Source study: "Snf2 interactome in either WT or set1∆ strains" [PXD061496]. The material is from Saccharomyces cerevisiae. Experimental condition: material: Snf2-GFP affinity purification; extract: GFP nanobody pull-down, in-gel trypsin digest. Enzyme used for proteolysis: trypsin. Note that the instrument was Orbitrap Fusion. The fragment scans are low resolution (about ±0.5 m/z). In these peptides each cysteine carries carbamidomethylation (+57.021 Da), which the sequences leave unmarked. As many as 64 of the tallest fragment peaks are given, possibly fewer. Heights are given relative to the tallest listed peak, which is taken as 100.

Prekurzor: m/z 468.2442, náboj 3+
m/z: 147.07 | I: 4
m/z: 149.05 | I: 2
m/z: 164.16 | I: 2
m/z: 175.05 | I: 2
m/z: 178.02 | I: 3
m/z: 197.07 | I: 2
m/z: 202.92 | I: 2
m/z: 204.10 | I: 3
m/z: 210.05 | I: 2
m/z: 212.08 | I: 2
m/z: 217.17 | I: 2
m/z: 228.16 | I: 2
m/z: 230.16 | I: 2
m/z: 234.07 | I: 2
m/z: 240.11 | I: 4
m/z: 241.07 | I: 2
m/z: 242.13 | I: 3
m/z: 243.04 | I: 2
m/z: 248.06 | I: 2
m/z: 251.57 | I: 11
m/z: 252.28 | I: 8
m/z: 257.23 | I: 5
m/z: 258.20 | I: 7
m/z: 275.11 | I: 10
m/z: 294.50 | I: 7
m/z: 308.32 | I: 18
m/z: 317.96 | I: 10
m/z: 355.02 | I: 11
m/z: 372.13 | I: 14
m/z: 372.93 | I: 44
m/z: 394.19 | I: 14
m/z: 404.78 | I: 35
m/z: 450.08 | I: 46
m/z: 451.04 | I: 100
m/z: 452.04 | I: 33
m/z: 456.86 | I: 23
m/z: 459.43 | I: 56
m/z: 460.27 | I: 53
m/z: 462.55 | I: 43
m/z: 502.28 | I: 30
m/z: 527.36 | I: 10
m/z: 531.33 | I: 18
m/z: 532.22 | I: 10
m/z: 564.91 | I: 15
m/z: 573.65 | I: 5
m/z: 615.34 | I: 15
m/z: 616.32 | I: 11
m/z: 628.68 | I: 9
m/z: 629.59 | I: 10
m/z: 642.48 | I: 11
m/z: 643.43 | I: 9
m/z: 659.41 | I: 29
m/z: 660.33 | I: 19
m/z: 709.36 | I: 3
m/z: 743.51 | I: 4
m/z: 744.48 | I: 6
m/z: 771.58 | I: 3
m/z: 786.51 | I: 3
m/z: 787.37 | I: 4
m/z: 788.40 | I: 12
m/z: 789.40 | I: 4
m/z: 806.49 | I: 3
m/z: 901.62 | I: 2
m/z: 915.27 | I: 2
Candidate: HHVQIQQQQ(+0.98)QK, 0.35; alternatively HHVQIQQ(+0.98)QQQK, 0.25; alternatively HHVQIQQQ(+0.98)QQK, 0.20; alternatively HHVQIQQQQQ(+0.98)K, 0.15
Too few site-determining ions to place the modification firmly.
Labelled peaks (top candidate):
| m/z | ion |
|---|---|
| 451.04 | y7^2+ |
| 462.55 | precursor-H2O^3+ |
| 502.28 | b4 |
| 308.32 | b5^2+ |
| 615.34 | b5 |
| 564.91 | b9^2+ or y9^2+ |
| 372.13 | b6^2+ |
| 788.40 | y6 |
| 251.57 | b4^2+ |
| 275.11 | b2 or y2 |
| 628.68 | b10^2+ |
| 147.07 | y1 |
| 789.40 | y6 iso1 |
| 743.51 | b6 |
| 901.62 | y7 |